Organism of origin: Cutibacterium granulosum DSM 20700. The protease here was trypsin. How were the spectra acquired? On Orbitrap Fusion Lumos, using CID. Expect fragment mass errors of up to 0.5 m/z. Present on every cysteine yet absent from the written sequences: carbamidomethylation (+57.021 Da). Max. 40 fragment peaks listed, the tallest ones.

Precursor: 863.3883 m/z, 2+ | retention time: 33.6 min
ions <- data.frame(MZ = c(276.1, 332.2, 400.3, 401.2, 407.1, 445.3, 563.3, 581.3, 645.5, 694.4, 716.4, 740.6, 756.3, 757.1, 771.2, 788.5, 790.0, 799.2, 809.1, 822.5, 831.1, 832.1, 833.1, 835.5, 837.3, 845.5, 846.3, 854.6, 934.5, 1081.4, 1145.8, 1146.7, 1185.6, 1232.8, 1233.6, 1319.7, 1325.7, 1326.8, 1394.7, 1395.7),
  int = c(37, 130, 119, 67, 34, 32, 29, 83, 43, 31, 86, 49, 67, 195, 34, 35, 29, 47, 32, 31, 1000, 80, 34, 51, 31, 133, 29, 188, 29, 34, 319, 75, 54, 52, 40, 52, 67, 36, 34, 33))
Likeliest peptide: MDCSSPNAM(ox)ASLIANK - 0.99
Elemental formula: C68H116N20O26S3; Precursor error: +5.1 ppm; Matched intensity: 41%; Precursor neutral mass: 1724.762 Da; Residues the ladder does not order: M1-D2, P6-N7, A8-M9, S11-L12, A14-K16
Peak assignments:
m/z 332.2: y3
m/z 445.3: y4
m/z 645.5: y6
m/z 716.4: y7
m/z 934.5: y9
m/z 1145.8: y11
m/z 1232.8: y12
m/z 1319.7: y13
m/z 740.6: y14²⁺
m/z 407.1: b3
m/z 581.3: b5
m/z 1081.4: b10
m/z 1394.7: b13
m/z 845.5: y8-H2O
m/z 563.3: b5-H2O
m/z 854.6: prec-H2O²⁺
m/z 1146.7: y11 M+1
m/z 1233.6: y12 M+1
m/z 1395.7: b13 M+1